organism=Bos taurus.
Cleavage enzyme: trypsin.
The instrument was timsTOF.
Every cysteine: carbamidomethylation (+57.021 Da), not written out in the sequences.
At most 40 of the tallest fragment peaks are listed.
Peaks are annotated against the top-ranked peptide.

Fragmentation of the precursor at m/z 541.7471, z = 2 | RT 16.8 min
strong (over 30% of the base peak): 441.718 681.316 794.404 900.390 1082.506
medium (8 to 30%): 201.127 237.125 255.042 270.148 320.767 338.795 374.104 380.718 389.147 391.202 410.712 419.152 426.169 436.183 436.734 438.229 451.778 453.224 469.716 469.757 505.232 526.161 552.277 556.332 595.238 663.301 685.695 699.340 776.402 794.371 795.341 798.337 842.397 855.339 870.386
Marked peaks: y4 = 438.229, y5 +N = 552.277, y6 +E = 681.316, y7 +L = 794.404, y6-H2O = 663.301, y7-H2O = 776.402, y8-NH3++ = 453.224
Peptide call: CQLENGSFK 0.99
Formula: C45H71N13O16S; Calculated monoisotopic mass: 1081.4862 Da; Precursor mass error: -6.1 ppm; Bonds covered: 4 of 8; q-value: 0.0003; Protein: Complement component 5 (C5, A0A0F6QMJ3); Location: 1111-1119; Taxon: Bos taurus; Precursor neutral mass: 1081.480 Da; Order not shown by the fragments: C1-Q2, G6-K9